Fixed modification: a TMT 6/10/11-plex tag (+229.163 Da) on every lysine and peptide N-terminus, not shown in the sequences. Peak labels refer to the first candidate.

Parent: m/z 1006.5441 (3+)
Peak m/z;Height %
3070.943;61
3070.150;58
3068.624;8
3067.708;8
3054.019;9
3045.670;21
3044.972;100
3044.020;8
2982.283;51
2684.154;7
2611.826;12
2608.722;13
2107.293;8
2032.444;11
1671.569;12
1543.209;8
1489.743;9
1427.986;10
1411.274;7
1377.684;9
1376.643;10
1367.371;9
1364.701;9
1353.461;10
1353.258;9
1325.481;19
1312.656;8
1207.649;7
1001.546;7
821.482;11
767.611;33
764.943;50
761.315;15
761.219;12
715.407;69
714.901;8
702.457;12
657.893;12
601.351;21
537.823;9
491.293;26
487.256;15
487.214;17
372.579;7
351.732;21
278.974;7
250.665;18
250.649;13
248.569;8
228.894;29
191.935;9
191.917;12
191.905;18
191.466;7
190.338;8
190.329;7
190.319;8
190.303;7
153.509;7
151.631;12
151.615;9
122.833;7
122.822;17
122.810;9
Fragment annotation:
b2^2+: 351.732
b8^2+: 601.351
b9^2+: 657.893
b2: 702.457
b10^2+: 715.407
b11^2+: 764.943
b12^2+: 821.482
y11-CH4SO: 1312.656
y12: 1489.743
Leading candidate: KN(deam)GTNVGAIDVISGATDSSM(ox)TFK
Assignment confidence: 75%
Other possibilities: something else - 25%
Observed mass: 3016.610 Da

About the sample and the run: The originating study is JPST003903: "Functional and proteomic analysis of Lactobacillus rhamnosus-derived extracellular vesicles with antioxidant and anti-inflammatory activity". Organism: Lacticaseibacillus rhamnosus. Protease used: trypsin. The fragments were produced by HCD.